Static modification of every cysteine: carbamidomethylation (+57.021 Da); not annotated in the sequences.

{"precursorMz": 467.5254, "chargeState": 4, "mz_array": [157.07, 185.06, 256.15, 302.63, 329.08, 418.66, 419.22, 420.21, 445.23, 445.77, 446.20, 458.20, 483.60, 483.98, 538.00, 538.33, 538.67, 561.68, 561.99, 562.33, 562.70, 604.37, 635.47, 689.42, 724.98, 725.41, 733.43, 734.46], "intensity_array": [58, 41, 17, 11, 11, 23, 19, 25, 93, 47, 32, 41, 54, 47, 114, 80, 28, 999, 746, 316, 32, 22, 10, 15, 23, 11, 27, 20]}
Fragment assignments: 724.98 [y14++], 538.00 [y15+++], 561.68 [y16+++], 185.06 [b2+], 256.15 [b3+], 419.22 [b4+], 157.07 [a2+]
Peptide call: AIAYALAQGKPSVTLVHK
Est. probability: 0.90
Molecular formula: C86H143N23O23
Theoretical neutral mass: 1866.0727 Da
Error: -0.1 ppm
Explained intensity: 43%
Bonds covered: 3 of 17
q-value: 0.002
Measured neutral mass: 1866.072 Da

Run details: The biological source of the sample is Acidithiobacillus caldus. Experimental condition: material: planktonic cells. Digestion of the proteins employed trypsin. Instrument of acquisition: LTQ Orbitrap Elite. Expect fragment mass errors of up to 0.5 m/z.